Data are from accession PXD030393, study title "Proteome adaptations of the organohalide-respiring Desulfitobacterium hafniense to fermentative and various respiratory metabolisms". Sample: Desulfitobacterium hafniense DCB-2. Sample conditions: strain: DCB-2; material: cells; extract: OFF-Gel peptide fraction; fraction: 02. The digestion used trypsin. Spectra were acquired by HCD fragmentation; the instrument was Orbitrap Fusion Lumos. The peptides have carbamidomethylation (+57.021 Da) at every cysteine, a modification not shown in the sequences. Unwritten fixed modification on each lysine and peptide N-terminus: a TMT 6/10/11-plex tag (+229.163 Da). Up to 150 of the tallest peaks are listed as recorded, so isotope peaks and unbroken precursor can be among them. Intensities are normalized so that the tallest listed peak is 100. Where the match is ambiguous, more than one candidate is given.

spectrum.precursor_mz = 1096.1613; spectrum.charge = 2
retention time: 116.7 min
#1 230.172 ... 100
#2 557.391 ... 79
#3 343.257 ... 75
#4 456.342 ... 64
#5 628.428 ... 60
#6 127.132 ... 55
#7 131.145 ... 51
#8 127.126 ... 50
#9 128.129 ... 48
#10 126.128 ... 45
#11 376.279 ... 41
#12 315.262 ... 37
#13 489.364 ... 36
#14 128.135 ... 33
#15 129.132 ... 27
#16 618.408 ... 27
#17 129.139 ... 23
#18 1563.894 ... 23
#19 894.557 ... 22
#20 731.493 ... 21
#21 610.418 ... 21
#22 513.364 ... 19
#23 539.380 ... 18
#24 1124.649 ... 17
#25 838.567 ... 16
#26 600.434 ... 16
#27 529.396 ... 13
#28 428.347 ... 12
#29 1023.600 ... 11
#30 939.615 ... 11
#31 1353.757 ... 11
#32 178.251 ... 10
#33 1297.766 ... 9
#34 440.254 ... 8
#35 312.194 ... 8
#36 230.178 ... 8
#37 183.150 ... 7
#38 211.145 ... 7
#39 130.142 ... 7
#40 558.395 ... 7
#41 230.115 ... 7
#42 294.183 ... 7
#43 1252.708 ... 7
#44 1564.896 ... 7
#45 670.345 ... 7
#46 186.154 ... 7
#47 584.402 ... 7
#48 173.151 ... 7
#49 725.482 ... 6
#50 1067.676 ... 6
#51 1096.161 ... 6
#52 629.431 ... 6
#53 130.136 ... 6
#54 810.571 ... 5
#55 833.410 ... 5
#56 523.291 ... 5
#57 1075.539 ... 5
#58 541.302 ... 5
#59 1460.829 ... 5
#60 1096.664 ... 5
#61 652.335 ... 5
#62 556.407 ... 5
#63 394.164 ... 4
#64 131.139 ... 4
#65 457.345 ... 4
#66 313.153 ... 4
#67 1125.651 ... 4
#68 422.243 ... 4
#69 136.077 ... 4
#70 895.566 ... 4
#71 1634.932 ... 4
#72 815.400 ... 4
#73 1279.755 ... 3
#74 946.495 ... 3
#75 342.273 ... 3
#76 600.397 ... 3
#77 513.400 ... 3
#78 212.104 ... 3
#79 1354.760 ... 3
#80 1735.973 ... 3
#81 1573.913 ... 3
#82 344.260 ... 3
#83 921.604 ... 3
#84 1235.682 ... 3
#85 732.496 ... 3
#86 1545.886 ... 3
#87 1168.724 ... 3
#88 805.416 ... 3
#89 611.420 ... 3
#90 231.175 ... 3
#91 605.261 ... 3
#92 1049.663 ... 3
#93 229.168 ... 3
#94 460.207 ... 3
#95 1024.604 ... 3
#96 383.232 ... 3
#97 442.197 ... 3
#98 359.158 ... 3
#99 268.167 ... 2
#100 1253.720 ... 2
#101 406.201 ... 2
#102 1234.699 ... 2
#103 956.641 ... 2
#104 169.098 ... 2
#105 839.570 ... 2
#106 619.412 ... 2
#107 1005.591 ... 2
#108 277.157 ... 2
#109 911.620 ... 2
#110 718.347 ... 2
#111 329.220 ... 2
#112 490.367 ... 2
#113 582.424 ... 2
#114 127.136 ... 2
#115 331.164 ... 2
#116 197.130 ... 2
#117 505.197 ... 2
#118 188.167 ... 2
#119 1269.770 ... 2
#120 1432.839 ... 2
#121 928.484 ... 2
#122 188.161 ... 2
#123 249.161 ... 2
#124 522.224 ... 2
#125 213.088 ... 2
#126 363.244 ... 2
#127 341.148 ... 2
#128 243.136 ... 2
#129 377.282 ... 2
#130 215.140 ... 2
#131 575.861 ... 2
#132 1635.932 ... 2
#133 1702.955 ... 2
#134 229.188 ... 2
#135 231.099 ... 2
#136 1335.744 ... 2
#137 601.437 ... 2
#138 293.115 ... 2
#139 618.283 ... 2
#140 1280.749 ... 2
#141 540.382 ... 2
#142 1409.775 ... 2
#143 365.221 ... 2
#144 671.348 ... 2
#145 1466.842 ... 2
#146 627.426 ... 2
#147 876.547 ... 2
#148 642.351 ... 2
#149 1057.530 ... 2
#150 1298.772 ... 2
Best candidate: LLTAPLTQTEYLELK (high, 99%)
Formula: C96[13C]8H173N19[15N]2O29; Share of listed intensity explained: 90%; Bond coverage: 14 of 14; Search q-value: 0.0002; Protein: Methyl-accepting chemotaxis sensory transducer (Dhaf_1610, B8FPD3); Residues: 73-87; Taxon: Desulfitobacterium hafniense
Fragment annotation: y1 = 376.279; y2 = 489.364; y3 = 618.408; y4 = 731.493; y5 = 894.557; y6 = 1023.600; y7 = 1124.649; y8 = 1252.708; y9 = 1353.757; y10 = 1466.842; y11 = 1563.894; y12 = 1634.932; y13 = 1735.973; b1 = 343.257; b2 = 456.342; b3 = 557.391; b4 = 628.428; b5 = 725.482; b6 = 838.567; b7 = 939.615; b8 = 1067.676; b9 = 1168.724; b10 = 1297.766; b11 = 1460.829; b12 = 1573.913; b13 = 1702.955; y3-H2O = 600.397; y5-H2O = 876.547; y6-H2O = 1005.591; y8-H2O = 1234.699; y8-NH3 = 1235.682; y9-H2O = 1335.744; y11-H2O = 1545.886; b3-H2O = 539.380; b4-H2O = 610.418; b7-H2O = 921.604; b8-H2O = 1049.663; b10-H2O = 1279.755; a1 = 315.262; a2 = 428.347; a3 = 529.396; a4 = 600.434; a6 = 810.571; a7 = 911.620; a10 = 1269.770; a11 = 1432.839; precursor²⁺ = 1096.161; AP internal = 169.098; PL-CO internal = 183.150; LT-H2O internal = 197.130; PL internal = 211.145; TQ-H2O internal = 212.104; TE-H2O internal = 213.088; LT internal = 215.140; TQ internal = 230.115; TE internal = 231.099; LE internal = 243.136; YL-CO internal = 249.161; YL internal = 277.157; EY internal = 293.115; PLT-H2O internal = 294.183; PLT internal = 312.194; TQT-H2O internal = 313.153; TQT internal = 331.164; QTE-H2O internal = 341.148; QTE internal = 359.158; LTAP internal = 383.232; TEY internal = 394.164; EYL internal = 406.201; PLTQ internal = 440.254; TQTE internal = 460.207; QTEY internal = 522.224; PLTQT internal = 541.302; PLTQTE internal = 670.345; immonium Y = 136.077; cleaved tag = 230.172; reporter ion = 126.128; reporter ion = 127.126; reporter ion = 127.132; reporter ion = 127.136; reporter ion = 128.129; reporter ion = 128.135; reporter ion = 129.132; reporter ion = 129.139; reporter ion = 130.136; reporter ion = 130.142; reporter ion = 131.139; reporter ion = 131.145; cleaved tag M+1 = 231.175; b1 M+1 = 344.260; y1 M+1 = 377.282; b2 M+1 = 457.345; y2 M+1 = 490.367; b3-H2O M+1 = 540.382; b3 M+1 = 558.395; a4 M+1 = 601.437; b4-H2O M+1 = 611.420; y3 M+1 = 619.412; b4 M+1 = 629.431; PLTQTE internal M+1 = 671.348; y4 M+1 = 732.496; b6 M+1 = 839.570; y5 M+1 = 895.566; y6 M+1 = 1024.604; precursor²⁺ M+1 = 1096.664; y7 M+1 = 1125.651; y8 M+1 = 1253.720; b10-H2O M+1 = 1280.749; b10 M+1 = 1298.772; y9 M+1 = 1354.760; y11 M+1 = 1564.896; y12 M+1 = 1635.932